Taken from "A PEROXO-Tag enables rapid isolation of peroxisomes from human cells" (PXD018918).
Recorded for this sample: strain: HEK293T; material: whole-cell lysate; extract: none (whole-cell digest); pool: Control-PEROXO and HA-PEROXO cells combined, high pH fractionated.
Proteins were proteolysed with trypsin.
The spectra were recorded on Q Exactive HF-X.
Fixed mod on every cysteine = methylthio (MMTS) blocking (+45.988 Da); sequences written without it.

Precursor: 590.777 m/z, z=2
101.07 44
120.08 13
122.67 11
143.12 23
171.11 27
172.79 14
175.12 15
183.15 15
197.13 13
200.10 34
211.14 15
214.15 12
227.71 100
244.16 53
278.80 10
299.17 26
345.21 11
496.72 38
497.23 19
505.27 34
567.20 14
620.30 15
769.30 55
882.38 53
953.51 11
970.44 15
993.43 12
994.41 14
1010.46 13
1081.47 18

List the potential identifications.
VAQLCDFNPK
P(correct): 99%
Other candidates: none

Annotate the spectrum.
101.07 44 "imm(Q)"
120.08 13 "imm(F)"
122.67 11 "?"
143.12 23 "a2"
171.11 27 "b2"
172.79 14 "?"
175.12 15 "?"
183.15 15 "?"
197.13 13 "?"
200.10 34 "internal-AQ"
211.14 15 "?"
214.15 12 "?"
227.71 100 "?"
244.16 53 "y2"
278.80 10 "?"
299.17 26 "b3"
345.21 11 "?"
496.72 38 "y8-H2O^2+"
497.23 19 "?"
505.27 34 "y4"
567.20 14 "?"
620.30 15 "y5"
769.30 55 "y6"
882.38 53 "y7"
953.51 11 "?"
970.44 15 "?"
993.43 12 "y8-NH3"
994.41 14 "?"
1010.46 13 "y8"
1081.47 18 "y9"